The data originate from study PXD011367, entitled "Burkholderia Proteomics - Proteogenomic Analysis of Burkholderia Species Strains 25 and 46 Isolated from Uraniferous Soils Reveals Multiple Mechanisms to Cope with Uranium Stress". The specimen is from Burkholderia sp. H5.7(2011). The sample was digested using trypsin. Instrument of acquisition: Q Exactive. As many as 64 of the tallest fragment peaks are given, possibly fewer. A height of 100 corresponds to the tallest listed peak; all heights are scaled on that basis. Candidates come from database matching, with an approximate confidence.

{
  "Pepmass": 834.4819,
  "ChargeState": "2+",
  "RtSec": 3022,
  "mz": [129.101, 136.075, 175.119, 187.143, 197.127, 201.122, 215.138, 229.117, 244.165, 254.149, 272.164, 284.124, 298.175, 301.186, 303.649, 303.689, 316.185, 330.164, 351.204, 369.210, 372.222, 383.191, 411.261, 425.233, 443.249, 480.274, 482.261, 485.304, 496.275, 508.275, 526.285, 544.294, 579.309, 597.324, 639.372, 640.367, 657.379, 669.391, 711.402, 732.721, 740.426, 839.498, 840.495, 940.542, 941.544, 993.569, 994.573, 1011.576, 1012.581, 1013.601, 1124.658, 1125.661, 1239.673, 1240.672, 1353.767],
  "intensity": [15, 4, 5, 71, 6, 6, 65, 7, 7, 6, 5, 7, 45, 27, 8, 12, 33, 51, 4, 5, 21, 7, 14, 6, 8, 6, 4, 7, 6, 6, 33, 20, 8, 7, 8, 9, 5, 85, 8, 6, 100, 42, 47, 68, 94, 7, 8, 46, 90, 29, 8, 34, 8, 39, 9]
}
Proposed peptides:
* TLTLDLATVAPSLAGPK (confidence 99%)
Modified residues: none
Monoisotopic mass: 1666.9505 Da
Error: -0.8 ppm
Share of listed intensity explained: 64%
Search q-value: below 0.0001
Neutral mass: 1666.949 Da
Fragment assignments:
y2 244.165
y3 301.186
y4 372.222
y5 485.304
y7 669.391
y8 740.426
y9 839.498
y10 940.542
y11 1011.576
y12 1124.658
y13 1239.673
b2 215.138
b3 316.185
b5 544.294
b6 657.379
y1-H2O 129.101
y11-H2O 993.569
b2-H2O 197.127
b3-H2O 298.175
b4-H2O 411.261
b5-H2O 526.285
b6-H2O 639.372
a2 187.143
int TV 201.122
int LD 229.117
int TLD 330.164
int TVAP 369.210
int LTLD 443.249
y11-H2O isotope 994.573